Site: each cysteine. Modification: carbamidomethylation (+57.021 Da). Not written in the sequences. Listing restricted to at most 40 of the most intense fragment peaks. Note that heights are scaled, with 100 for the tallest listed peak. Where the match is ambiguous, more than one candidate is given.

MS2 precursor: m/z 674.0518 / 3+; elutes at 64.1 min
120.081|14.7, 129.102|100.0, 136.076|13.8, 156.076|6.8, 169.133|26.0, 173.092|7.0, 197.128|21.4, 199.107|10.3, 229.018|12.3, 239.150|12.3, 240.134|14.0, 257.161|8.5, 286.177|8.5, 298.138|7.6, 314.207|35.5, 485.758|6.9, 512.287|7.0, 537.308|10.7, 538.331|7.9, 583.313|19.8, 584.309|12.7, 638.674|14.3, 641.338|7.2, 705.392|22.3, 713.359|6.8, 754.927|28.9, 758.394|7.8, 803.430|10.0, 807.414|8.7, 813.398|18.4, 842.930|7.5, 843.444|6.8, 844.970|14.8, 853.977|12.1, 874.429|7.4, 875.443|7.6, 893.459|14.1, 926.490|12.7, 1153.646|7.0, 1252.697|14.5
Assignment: KQPLATQKDLTGQVPTPVV
Conf.: fairly confident, 90%
Alternative assignments: none in contention
PTMs: none | Calculated mass: 2019.1364 Da | Protein match: Microtubule-associated protein 1B (MAP1B, P46821) | Protein positions: 512-530 | Species: Homo sapiens
Explained peaks:
314.207 y3
257.161 b2
538.331 b5
705.392 b13 2+
754.927 b14 2+
853.977 b16 2+
239.150 b2-H2O
240.134 b2-NH3
120.081 b2-H2O 2+
844.970 b16-H2O 2+
286.177 int(LAT)

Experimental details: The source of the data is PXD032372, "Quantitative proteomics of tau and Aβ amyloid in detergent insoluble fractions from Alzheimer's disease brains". The sample is from Homo sapiens. Sample conditions: material: frontal cortex; clinical group: Alzheimer's disease. Protease for the digest: Lys-N. Tandem mass spectra were obtained on Orbitrap Eclipse by means of HCD fragmentation.